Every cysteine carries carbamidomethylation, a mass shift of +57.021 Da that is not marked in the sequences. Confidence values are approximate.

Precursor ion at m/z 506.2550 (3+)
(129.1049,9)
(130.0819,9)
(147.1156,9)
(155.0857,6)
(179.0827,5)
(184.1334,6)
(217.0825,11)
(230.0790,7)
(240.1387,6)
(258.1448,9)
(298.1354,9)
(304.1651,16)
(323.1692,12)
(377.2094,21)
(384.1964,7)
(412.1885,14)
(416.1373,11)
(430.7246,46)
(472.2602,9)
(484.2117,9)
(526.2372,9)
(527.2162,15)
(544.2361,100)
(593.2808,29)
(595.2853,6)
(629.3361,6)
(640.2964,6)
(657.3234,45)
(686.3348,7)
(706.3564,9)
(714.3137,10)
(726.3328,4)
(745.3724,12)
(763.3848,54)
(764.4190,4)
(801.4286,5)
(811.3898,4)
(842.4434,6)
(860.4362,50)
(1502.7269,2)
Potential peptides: {"KGENDLPGLTDTEK": 0.99}
Formula: C63H105N17O26
Monoisotopic mass: 1515.7417 Da
Error: +1.0 ppm
Matched intensity: 73%
Bond coverage: 7 of 13
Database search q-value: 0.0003
Neutral mass: 1515.743 Da
Residues whose order the peaks leave open: K1-D5, T10-D11, T12-E13
Explained peaks:
147.12 → y1
377.21 → y3
593.28 → y5
706.36 → y6
763.38 → y7
860.44 → y8
430.72 → y8 2+
544.24 → b5
657.32 → b6
811.39 → b8
258.14 → y2-H2O
745.37 → y7-H2O
298.14 → b3-NH3
412.19 → b4-NH3
527.22 → b5-NH3
640.30 → b6-NH3
217.08 → int TD
230.08 → int ND

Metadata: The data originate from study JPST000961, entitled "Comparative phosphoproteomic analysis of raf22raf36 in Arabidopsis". The biological material was derived from Arabidopsis thaliana. Proteins were proteolysed with trypsin. Run on TripleTOF 5600.